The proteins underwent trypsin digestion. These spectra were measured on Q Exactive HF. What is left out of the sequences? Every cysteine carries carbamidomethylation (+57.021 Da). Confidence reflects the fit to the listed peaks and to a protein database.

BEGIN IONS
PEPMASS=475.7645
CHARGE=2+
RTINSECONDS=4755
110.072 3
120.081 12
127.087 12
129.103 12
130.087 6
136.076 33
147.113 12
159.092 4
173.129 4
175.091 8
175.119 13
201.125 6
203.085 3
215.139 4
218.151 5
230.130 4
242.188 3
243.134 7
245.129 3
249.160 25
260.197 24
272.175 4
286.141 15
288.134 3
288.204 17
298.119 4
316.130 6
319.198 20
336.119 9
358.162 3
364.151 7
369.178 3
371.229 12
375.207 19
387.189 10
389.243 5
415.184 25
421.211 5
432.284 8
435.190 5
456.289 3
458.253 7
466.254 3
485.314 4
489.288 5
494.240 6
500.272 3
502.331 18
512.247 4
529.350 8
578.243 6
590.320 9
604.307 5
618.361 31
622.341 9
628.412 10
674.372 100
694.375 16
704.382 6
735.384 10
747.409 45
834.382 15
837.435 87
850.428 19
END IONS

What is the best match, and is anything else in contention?
LYGDLELK, firm, 99%

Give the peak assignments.
147.113 -> y(1); 260.197 -> y(2); 389.243 -> y(3); 502.331 -> y(4); 674.372 -> y(6); 837.435 -> y(7); 129.103 -> y(1)-H2O; 130.087 -> y(1)-NH3; 242.188 -> y(2)-H2O; 371.229 -> y(3)-H2O; 249.160 -> a(2); 286.141 -> int GDL; 336.119 -> int YGD; 358.162 -> int DLE; 415.184 -> int GDLE; 136.076 -> immonium Y